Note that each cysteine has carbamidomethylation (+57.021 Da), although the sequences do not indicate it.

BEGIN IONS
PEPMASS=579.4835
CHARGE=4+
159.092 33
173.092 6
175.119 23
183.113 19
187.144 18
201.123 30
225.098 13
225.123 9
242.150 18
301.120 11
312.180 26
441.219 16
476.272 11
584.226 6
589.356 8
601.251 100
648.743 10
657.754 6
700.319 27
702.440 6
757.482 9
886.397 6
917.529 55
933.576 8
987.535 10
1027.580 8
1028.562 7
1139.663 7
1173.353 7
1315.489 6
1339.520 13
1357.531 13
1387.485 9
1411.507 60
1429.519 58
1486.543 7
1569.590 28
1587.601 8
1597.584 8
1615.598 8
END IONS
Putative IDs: {"EVTINADTTCGNDWVCEHR + a calcium ion in place of two protons (+37.947 Da) (site open)": 0.40, "something else": 0.60}
Annotated peaks: y4 601.251, b13-H2O 1411.507, b13 1429.519, W immonium 159.092, a2 201.123, y5 700.319, y2 312.180, y1 175.119, y3 441.219, b14 1615.598, a14 1587.601, b14-H2O 1597.584, y4-NH3 584.226, y6 886.397

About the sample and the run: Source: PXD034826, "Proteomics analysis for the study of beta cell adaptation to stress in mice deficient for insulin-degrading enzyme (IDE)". Derived from Mus musculus. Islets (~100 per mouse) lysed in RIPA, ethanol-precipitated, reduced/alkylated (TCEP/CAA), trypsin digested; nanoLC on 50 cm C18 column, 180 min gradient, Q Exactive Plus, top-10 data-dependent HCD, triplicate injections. Sample details: strain: NOD; material: pancreatic islets. Protein cleavage by trypsin. Processing: isotope clusters collapsed and converted to charge 1; other peaks left as measured.